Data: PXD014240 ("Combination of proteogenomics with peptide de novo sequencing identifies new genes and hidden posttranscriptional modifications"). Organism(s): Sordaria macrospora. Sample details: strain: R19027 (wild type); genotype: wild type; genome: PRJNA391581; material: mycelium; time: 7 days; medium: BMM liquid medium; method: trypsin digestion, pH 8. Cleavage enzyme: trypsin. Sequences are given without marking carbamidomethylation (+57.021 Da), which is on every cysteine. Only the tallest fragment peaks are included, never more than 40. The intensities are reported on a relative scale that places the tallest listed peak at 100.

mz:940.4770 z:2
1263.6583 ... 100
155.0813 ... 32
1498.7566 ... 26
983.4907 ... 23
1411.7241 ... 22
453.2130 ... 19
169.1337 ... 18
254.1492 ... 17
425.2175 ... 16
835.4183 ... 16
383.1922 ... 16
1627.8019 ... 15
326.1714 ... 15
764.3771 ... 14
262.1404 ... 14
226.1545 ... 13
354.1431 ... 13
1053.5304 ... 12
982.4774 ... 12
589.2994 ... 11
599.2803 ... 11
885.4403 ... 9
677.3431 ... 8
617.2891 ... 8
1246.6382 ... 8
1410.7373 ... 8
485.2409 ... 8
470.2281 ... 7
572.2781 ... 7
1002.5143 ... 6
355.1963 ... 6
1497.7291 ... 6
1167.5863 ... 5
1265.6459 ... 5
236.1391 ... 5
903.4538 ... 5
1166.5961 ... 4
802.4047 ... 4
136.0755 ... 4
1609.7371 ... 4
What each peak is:
262.1404: y2
677.3431: y6
764.3771: y7
835.4183: y8
982.4774: y9
1053.5304: y10
1166.5961: y11
1263.6583: y12
1410.7373: y13
1497.7291: y14
155.0813: b2
254.1492: b3
383.1922: b4
470.2281: b5
617.2891: b6
1246.6382: y12-NH3
903.4538: y17-NH3++
236.1391: b3-H2O
599.2803: b6-H2O
226.1545: a3
355.1963: a4
589.2994: a6
326.1714: internal PVE
Putative peptide: GPVESFPLAFASSQTVKD
Estimated probability: 99%
Theoretical neutral mass: 1878.9363 Da; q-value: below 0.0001; Neutral mass: 1878.939 Da; Peptide ends: one end was not made by the enzyme